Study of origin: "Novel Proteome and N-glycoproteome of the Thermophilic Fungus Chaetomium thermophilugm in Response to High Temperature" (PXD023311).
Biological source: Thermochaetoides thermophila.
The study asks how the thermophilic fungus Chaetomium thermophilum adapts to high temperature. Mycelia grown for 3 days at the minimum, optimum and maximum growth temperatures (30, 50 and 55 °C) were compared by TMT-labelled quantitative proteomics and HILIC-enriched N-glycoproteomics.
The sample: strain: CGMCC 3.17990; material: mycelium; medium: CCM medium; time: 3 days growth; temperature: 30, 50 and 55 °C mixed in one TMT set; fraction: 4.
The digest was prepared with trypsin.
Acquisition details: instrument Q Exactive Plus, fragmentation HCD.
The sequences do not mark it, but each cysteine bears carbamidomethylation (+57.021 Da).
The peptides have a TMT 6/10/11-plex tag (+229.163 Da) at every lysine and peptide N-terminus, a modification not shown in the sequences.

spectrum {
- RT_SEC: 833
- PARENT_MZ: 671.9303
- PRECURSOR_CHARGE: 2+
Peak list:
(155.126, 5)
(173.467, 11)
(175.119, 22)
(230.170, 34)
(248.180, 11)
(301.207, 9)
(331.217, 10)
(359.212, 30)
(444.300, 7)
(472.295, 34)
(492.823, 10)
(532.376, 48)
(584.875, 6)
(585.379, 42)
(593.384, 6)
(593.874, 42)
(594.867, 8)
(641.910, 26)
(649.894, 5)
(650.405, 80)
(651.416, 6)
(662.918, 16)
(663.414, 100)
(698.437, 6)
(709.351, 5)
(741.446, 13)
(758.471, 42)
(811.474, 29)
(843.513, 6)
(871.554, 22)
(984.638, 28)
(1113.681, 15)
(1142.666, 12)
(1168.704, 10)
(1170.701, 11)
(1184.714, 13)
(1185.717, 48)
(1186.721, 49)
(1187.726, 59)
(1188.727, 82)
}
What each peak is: 175.119 y1 +R, 532.376 y2 +K, 758.471 y4 +PE, 871.554 y5 +I, 984.638 y6 +I, 492.823 y6^2, 359.212 b1 +E, 472.295 b2 +I, 585.379 b3 +I, 811.474 b5 +PE, 584.875 b6^2 +K, 741.446 y4-17, 331.217 a1, 444.300 a2, 662.918 precursor-18^2, 663.414 precursor-17^2, 230.170 whole tag
ID: EIIPEKR
Conf.: 90%
Calculated mass: 1341.8386 Da | Precursor mass error: +5.6 ppm | Explained intensity: 48% | Bonds covered: 5 of 6 | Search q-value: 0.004 | Organism: Chaetomium thermophilum | Order not fixed by the main ion series: P4-E5